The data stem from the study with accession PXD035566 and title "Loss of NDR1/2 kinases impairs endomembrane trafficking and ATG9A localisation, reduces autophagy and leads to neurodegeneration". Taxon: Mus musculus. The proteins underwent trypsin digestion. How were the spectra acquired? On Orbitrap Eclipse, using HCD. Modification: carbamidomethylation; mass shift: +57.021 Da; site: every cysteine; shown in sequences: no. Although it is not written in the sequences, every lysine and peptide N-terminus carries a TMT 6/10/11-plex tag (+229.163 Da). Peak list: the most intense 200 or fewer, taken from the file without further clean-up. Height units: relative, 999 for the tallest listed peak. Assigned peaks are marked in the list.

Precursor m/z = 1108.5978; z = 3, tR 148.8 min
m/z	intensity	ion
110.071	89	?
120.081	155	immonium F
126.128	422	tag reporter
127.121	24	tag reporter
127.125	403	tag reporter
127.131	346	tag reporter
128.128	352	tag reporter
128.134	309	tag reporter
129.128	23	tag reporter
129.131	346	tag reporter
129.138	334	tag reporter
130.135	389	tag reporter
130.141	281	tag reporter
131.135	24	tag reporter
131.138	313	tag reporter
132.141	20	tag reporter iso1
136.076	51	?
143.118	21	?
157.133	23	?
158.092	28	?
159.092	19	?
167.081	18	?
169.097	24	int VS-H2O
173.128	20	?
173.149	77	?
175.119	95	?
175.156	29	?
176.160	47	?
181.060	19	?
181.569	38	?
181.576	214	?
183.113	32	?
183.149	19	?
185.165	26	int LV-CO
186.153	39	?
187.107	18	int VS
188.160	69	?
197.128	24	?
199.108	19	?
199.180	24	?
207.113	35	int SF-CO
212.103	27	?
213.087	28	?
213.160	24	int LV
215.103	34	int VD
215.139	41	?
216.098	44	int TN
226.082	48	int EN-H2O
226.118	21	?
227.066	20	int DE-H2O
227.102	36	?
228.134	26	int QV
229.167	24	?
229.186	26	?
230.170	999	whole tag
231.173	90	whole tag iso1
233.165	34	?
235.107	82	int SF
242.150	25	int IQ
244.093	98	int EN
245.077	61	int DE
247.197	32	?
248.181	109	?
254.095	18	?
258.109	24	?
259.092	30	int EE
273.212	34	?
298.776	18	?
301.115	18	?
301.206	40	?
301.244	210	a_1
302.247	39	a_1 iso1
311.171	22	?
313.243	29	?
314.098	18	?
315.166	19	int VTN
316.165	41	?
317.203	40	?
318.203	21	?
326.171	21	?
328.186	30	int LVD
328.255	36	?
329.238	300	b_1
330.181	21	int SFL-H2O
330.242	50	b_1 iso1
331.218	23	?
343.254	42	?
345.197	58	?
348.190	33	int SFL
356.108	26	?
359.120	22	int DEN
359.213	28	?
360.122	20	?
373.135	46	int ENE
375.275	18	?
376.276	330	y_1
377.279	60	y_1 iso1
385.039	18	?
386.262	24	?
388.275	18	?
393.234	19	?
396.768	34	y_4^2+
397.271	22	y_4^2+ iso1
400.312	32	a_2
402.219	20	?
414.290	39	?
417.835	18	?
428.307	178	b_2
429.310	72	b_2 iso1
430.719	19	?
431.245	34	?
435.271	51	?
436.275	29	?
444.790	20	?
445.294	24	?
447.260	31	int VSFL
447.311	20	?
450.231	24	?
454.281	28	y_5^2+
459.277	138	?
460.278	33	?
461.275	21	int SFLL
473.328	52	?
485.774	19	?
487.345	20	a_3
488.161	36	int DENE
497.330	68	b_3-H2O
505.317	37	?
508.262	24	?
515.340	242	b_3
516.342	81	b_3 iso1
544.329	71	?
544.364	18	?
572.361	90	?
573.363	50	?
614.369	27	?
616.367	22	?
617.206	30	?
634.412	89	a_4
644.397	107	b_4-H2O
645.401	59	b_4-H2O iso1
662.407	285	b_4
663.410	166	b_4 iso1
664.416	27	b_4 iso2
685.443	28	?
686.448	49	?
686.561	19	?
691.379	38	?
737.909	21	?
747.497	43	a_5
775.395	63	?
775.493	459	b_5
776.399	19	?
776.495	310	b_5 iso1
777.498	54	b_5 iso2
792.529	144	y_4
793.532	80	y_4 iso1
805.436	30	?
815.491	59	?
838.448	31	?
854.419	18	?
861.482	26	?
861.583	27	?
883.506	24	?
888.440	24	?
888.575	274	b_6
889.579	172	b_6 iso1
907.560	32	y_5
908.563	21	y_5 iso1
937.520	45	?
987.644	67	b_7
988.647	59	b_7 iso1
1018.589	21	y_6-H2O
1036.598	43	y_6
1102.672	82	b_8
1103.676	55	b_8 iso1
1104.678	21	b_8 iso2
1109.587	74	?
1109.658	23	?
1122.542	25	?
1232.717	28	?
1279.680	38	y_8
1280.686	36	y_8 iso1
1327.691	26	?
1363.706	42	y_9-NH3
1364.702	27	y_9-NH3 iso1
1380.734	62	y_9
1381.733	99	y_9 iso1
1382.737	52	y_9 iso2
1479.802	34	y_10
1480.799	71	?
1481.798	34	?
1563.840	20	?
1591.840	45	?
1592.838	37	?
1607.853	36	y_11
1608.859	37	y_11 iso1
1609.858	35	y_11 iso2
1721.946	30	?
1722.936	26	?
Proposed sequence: VVSFLLVDENEEIQVTNEEDFIRK
Assignment confidence: near certain, 99%
Modified residues: only the fixed ones; Chemical formula: C143[13C]8H241N33[15N]2O48; Theoretical neutral mass: 3322.7702 Da; Precursor mass error: +0.4 ppm; Intensity explained: 73%; Backbone bonds with an ion: 16 of 23; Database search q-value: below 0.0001; Stretches of unproven order: E9-I13, N17-E18, F21-R23